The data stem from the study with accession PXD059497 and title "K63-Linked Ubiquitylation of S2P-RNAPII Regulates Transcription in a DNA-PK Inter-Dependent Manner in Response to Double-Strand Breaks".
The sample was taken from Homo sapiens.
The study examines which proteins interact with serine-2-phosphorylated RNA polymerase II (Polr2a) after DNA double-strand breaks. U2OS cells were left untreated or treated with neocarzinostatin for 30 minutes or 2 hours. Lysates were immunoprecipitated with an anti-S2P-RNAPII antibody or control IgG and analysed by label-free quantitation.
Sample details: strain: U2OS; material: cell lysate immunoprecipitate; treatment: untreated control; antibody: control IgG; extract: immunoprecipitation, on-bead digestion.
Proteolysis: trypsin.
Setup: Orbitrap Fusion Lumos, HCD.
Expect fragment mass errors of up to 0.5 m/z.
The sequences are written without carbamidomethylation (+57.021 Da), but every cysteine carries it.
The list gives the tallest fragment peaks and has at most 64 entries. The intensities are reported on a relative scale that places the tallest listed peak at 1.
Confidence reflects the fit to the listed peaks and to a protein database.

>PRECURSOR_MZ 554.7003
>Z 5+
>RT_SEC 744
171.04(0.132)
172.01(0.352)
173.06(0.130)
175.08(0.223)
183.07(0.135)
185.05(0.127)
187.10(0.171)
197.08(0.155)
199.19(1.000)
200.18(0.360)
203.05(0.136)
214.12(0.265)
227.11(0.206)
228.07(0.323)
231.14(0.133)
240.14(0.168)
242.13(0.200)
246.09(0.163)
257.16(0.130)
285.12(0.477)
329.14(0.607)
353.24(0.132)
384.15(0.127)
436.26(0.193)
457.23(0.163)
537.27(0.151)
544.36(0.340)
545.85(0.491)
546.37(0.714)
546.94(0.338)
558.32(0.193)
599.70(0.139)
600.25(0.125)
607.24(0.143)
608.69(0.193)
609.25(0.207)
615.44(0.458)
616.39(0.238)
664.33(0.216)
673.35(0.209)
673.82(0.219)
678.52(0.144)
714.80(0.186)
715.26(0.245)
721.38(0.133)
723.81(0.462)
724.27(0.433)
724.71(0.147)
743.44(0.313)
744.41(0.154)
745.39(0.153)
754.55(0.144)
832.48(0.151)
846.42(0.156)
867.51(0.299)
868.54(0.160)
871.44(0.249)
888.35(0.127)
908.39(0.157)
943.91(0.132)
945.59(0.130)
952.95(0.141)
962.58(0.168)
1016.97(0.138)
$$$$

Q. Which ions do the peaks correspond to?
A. y1 = 175.08, y3 = 329.14, y4 = 457.23, y5 = 558.32, y6 = 615.44, y7 = 743.44, y8 = 871.44, y8++ = 436.26, y10++ = 544.36, y12++ = 673.82, y13++ = 723.81, y16++ = 888.35, y17++ = 952.95, y18++ = 1016.97, b2 = 227.11, y2-H2O = 214.12, b7-NH3 = 721.38, a2 = 199.19, y6 isotope = 616.39, y7 isotope = 744.41

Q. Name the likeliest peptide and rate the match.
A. IINGIVQKQDTITEESEKQGTKPGR 0.99

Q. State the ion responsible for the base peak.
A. At m/z 199.19 the ion is a2, which denotes the first 2 residues (II), charge 1+, minus CO.